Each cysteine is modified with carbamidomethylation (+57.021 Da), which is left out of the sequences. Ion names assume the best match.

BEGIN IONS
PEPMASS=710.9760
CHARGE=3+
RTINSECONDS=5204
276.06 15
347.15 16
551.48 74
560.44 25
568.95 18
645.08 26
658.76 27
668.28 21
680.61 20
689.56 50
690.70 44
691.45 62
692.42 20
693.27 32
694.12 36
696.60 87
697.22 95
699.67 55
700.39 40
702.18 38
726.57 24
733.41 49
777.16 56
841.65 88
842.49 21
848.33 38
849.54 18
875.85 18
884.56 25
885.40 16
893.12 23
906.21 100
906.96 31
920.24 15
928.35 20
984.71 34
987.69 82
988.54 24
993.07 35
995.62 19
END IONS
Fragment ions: 276.06: y2 +EK, 347.15: y3 +A, 733.41: y6 +WAE, 848.33: y7 +D, 995.62: y8 +F, 645.08: y10++ +RH, 726.57: y11++ +Y, 777.16: y12++ +T, 841.65: y13++ +E, 906.21: y14++ +E, 987.69: y15++ +Y, 658.76: y15+++, 568.95: b8++, 699.67: b10++ +FD, 893.12: b13++ +WAE, 928.35: b14++ +A, 993.07: b15++ +E
Match: [Carbamyl]-NYEETYRHFDWAEAEK
Estimated confidence: likely
Neutral mass: 2129.906 Da

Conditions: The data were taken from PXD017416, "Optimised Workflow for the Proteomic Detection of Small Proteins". Source species: Bacillus subtilis subsp. subtilis str. 168. Experimental condition: strain: 168 trp+; material: cells; extract: Lys-C digest; method: LTQ Orbitrap Elite, CID. The spectra were recorded with CID fragmentation. Fragment tolerance: 0.5 m/z.